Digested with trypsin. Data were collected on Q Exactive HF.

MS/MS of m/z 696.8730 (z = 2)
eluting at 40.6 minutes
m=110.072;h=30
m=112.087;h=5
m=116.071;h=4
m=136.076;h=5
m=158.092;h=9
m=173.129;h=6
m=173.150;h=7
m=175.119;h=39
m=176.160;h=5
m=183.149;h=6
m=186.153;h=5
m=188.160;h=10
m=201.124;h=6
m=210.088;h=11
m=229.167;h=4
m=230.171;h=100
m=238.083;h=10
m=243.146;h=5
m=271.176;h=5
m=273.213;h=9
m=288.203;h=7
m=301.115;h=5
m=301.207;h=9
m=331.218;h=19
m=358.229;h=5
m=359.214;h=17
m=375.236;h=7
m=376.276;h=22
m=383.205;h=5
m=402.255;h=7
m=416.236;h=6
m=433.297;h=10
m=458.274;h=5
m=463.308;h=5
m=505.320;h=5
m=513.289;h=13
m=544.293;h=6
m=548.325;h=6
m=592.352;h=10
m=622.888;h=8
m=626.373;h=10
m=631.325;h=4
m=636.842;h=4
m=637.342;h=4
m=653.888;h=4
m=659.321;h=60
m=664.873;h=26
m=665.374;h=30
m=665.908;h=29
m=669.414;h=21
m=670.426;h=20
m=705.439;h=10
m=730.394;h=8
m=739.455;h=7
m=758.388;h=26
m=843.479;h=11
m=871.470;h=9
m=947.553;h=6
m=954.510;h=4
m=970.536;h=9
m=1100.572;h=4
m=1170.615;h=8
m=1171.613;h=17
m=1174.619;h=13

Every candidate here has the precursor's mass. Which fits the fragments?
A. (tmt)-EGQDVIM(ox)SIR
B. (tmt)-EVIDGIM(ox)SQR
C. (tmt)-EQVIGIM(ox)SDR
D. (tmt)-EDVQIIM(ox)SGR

Answer: A

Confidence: very strong
Interpreted peaks: 175.119 is y1, 288.203 is y2, 375.236 is y3, 359.214 is b1, 416.236 is b2, 544.293 is b3, 659.321 is b4, 758.388 is b5, 871.470 is b6, 158.092 is y1-NH3, 271.176 is y2-NH3, 458.274 is y4-CH4SO, 670.426 is y6-CH4SO, 970.536 is y9-CH4SO, 954.510 is b7-CH4SO, 331.218 is a1, 631.325 is a4, 730.394 is a5, 843.479 is a6, 664.873 is prec-CH4SO^2, 301.115 is internal-GQD, 112.087 is imm. R-NH3, 230.171 is intact tag, 665.374 is prec-CH4SO^2 isotope